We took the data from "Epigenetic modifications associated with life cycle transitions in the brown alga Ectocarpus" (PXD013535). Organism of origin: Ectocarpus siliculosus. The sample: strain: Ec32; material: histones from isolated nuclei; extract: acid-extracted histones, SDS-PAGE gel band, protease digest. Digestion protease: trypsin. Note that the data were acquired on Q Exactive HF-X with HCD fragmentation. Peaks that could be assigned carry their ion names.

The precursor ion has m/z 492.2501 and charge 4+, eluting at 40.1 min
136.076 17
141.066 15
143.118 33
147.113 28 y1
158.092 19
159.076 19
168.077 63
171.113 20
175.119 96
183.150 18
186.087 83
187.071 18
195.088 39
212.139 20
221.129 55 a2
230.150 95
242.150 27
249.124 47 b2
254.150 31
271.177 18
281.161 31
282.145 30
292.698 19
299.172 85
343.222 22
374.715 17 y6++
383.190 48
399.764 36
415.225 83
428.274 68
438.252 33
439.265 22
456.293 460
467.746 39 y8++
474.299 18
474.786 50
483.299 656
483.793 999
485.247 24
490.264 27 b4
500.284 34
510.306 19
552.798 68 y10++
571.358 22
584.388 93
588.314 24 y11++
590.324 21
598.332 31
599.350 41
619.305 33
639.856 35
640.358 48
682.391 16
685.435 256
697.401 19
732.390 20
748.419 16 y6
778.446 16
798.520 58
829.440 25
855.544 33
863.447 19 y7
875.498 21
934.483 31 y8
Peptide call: TFLQADDAGLADTKDKEK, probability 0.90
Chemical formula: C84H136N22O32; Bond coverage: 8 of 17; Residues whose order the peaks leave open: T1-F2, L3-Q4, A5-D7, G9-L10, T13-E17